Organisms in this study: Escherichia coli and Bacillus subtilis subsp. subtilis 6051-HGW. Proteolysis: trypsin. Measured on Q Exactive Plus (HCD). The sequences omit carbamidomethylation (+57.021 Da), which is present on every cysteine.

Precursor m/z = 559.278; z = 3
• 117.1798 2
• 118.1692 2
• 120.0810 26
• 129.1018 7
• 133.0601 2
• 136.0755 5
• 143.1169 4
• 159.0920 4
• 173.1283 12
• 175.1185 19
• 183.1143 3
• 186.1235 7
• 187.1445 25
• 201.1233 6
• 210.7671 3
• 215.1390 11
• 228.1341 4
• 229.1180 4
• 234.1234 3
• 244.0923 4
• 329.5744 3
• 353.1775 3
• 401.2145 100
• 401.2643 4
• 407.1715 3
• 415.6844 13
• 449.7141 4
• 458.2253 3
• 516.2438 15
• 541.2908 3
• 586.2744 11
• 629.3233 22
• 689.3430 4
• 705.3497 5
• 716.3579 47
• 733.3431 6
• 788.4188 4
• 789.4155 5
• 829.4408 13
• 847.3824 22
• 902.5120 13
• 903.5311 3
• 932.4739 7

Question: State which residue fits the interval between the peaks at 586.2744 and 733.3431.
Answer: With a residue mass of 147.0684, phenylalanine (F) matches the gap of 147.0687.

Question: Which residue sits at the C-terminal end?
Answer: R = arginine.

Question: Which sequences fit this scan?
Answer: WRDQFNLSLDPER [0.99]

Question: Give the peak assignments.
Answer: 120.08 is immonium F, 159.09 is immonium W, 173.13 is int LS-CO, 175.12 is y1, 183.11 is int LS-H2O, 201.12 is int LS, 228.13 is int NL, 229.12 is int LD, 244.09 is int DQ, 401.21 is y3, 415.68 is b6-NH3++, 516.24 is y4, 586.27 is b4, 629.32 is y5, 705.35 is a5, 716.36 is y6, 733.34 is b5, 829.44 is y7, 847.38 is b6

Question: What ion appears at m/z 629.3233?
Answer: Peak m/z 629.3233 -> y5: the last 5 residues (LDPER), charge 1+.